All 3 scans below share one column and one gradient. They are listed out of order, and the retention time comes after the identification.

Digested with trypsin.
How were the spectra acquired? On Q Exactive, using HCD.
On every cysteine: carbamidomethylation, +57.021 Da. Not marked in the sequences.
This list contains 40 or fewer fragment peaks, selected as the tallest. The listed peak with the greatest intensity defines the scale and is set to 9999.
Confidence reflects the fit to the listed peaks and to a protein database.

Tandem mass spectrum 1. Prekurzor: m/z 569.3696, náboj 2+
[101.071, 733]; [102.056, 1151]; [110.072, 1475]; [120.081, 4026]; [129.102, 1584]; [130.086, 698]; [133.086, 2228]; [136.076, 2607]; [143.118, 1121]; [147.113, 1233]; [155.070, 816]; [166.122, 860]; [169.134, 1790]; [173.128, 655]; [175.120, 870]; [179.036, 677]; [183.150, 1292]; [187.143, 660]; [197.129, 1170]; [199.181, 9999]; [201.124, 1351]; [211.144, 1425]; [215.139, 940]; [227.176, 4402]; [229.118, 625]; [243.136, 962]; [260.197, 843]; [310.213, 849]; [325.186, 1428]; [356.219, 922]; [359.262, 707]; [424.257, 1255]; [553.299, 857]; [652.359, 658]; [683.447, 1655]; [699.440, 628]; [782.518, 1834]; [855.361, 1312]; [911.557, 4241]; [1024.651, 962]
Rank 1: LLEVNPLVIK
Chance of being right: 99%
Alternatives: none found
Fragment matches: 102.056 (Imm-E), 129.102 (y1-H2O), 130.086 (y1-NH3), 147.113 (y1), 183.150 (int. PL-CO), 199.181 (a2), 201.124 (int. EV-CO), 211.144 (int. PL), 215.139 (int. LE-CO), 227.176 (b2), 229.118 (int. EV), 243.136 (int. LE), 260.197 (y2), 310.213 (int. PLV), 325.186 (int. NPL), 356.219 (b3), 359.262 (y3), 424.257 (int. VNPL), 683.447 (y6), 782.518 (y7), 911.557 (y8), 1024.651 (y9)
RT: 61.9 min

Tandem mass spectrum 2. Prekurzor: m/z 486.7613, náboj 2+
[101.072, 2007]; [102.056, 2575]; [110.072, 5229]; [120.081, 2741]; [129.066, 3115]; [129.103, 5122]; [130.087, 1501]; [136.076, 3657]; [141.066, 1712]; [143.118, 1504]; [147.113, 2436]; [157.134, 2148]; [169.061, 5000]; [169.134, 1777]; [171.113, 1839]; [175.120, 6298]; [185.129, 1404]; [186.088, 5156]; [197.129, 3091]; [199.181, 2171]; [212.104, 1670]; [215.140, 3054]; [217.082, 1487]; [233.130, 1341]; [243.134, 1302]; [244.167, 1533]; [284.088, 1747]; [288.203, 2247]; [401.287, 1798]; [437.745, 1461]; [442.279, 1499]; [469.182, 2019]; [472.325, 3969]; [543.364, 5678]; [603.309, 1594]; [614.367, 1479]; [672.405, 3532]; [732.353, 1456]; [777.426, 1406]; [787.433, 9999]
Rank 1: GQDEAAILR
Chance of being right: 99%
Alternatives: none found
Fragment matches: 101.072 (Imm-Q), 102.056 (Imm-E), 157.134 (int. AI-CO), 169.061 (b2-NH3), 175.120 (y1), 185.129 (int. AI), 186.088 (b2), 284.088 (b3-NH3), 288.203 (y2), 401.287 (y3), 472.325 (y4), 543.364 (y5), 672.405 (y6), 787.433 (y7)
RT: 35.2 min

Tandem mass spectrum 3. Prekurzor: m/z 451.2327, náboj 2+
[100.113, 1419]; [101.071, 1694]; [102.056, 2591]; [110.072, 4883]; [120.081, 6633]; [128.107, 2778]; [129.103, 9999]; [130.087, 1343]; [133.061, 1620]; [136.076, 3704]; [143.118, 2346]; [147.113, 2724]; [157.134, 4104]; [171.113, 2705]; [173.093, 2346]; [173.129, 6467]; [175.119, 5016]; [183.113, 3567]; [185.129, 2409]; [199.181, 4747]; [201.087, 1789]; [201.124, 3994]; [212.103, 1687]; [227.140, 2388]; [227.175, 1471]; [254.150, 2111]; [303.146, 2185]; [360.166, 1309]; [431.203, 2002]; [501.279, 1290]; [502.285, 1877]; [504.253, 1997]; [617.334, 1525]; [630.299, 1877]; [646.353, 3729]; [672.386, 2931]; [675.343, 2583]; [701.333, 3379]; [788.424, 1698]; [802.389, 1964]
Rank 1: VTAAQAGHF
Chance of being right: 99%
Alternatives: none found
Fragment matches: 101.071 (Imm-Q), 110.072 (Imm-H), 120.081 (Imm-F), 173.129 (a2), 183.113 (b2-H2O), 201.124 (b2), 254.150 (b3-H2O), 303.146 (y2), 360.166 (y3), 431.203 (y4), 630.299 (y6), 701.333 (y7), 802.389 (y8)
RT: 31.1 min